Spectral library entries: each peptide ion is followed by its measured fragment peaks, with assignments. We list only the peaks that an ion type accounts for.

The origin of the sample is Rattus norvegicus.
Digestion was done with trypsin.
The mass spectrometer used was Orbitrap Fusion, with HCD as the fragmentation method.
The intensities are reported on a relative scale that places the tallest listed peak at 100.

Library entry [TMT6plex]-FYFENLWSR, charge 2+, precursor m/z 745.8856
120.081|42 "F immonium"
136.076|16 "Y immonium"
158.092|10 "y1-NH3"
159.092|50 "W immonium"
175.119|37 "y1"
226.082|5 "internal EN-H2O"
230.170|100 "whole tag"
244.093|5 "internal EN"
245.124|13 "y2-NH3"
262.151|10 "y2"
277.118|8 "internal FE"
283.144|15 "internal YF-CO"
311.139|9 "internal YF"
349.244|25 "a1"
357.177|6 "internal ENL"
377.239|41 "b1"
391.161|10 "internal FEN"
431.204|12 "y3-NH3"
440.182|6 "internal YFE"
448.230|10 "y3"
512.307|13 "a2"
540.302|40 "b2"
561.314|10 "y4"
658.330|9 "y5-NH3"
659.375|9 "a3"
675.357|26 "y5"
687.370|29 "b3"
736.878|5 "precursor-H2O²⁺"
788.418|8 "a4"
804.399|6 "y6"
816.412|48 "b4"
902.459|14 "a5"
930.455|77 "b5"
951.467|17 "y7"
1015.544|14 "a6"
1043.539|20 "b6"
1114.529|31 "y8"
Confidence in the match: 99%

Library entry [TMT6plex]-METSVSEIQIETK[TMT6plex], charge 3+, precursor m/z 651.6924
171.076|4 "internal TS-H2O"
189.087|4 "internal TS"
199.071|10 "internal SE-H2O"
214.155|8 "internal IQ-CO"
215.139|8 "internal EI-CO"
217.082|14 "internal SE"
225.123|6 "internal EI-H2O"
230.170|41 "whole tag"
242.150|12 "internal IQ"
243.134|5 "internal EI"
333.216|5 "a1"
361.211|14 "b1"
376.277|58 "y1"
415.253|6 "y5-H2O²⁺"
459.314|5 "y2-H2O"
462.259|4 "a2"
477.324|85 "y2"
490.254|27 "b2"
563.307|6 "a3"
573.292|7 "b3-H2O"
588.356|24 "y3-H2O"
591.302|27 "b3"
606.367|96 "y3"
660.323|39 "b4-H2O"
678.334|85 "b4"
701.440|4 "y4-H2O"
719.451|61 "y4"
749.408|18 "a5"
759.392|12 "b5-H2O"
777.403|46 "b5"
829.499|6 "y5-H2O"
830.485|16 "y5-NH3"
836.439|4 "a6"
846.424|43 "b6-H2O"
847.510|17 "y5"
864.434|43 "b6"
965.482|22 "a7"
975.466|28 "b7-H2O"
993.477|100 "b7"
1078.566|3 "a8"
1106.561|15 "b8"
1234.619|5 "b9"
Confidence in the match: 99%

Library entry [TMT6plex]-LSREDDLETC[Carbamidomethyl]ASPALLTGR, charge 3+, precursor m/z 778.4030
133.043|6 "C(cam) immonium"
158.093|15 "y1-NH3"
175.119|46 "y1"
230.171|100 "whole tag"
238.119|12 "internal ASP-H2O"
256.130|10 "internal ASP"
282.182|10 "internal PAL"
316.162|6 "y3-NH3"
333.188|9 "y3"
369.215|6 "internal SPAL"
415.733|27 "b5²⁺"
446.272|7 "y4"
473.247|62 "b6²⁺"
594.311|15 "b8²⁺"
630.395|11 "y6"
635.831|7 "b9-H2O²⁺"
636.331|7 "b9-H2O²⁺ isotope"
644.834|9 "b9²⁺"
698.405|6 "b4-NH3"
727.448|20 "y7"
760.375|6 "b11²⁺"
794.881|15 "b12-H2O²⁺"
803.883|8 "b12²⁺"
814.481|14 "y8"
885.517|14 "y9"
928.459|17 "b6-NH3"
945.487|17 "b6"
1045.550|7 "y10"
1146.596|9 "y11"
Confidence in the match: 99%

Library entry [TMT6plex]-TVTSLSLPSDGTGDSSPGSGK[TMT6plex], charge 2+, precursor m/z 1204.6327
157.097|3 "internal PS-CO"
185.092|3 "internal PS"
230.170|100 "whole tag"
300.119|10 "internal PSD"
303.223|20 "a1"
331.218|66 "b1"
376.276|15 "y1"
402.292|15 "a2"
412.277|8 "b2-H2O"
430.287|49 "b2"
433.297|19 "y2"
503.340|7 "a3"
513.324|8 "b3-H2O"
520.330|14 "y3"
531.335|43 "b3"
577.351|9 "y4"
590.372|11 "a4"
600.356|23 "b4-H2O"
618.367|67 "b4"
674.404|72 "y5"
703.457|17 "a5"
713.442|12 "b5-H2O"
731.451|31 "b5"
761.436|11 "y6"
790.487|9 "a6"
800.472|33 "b6-H2O"
818.483|37 "b6"
848.468|17 "y7"
913.557|7 "b7-H2O"
931.565|3 "b7"
963.500|3 "y8"
1178.589|5 "y11"
Confidence in the match: 99%

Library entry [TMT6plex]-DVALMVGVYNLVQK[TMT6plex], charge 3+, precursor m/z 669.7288
136.076|49 "Y immonium"
200.139|13 "internal NL-CO"
228.134|8 "internal NL"
230.170|70 "whole tag"
278.114|19 "internal YN"
288.137|7 "internal MVG"
345.197|20 "b1"
376.276|70 "y1"
391.198|7 "internal YNL"
416.271|5 "a2"
444.266|13 "b2"
486.325|7 "y2-H2O"
487.308|19 "a3"
504.335|86 "y2"
515.303|47 "b3"
603.403|59 "y3"
628.387|100 "b4"
716.487|14 "y4"
731.431|13 "a5"
759.428|99 "b5"
830.529|10 "y5"
858.496|35 "b6"
915.517|86 "b7"
986.589|6 "a8"
993.595|5 "y6"
1014.587|23 "b8"
Confidence in the match: 99%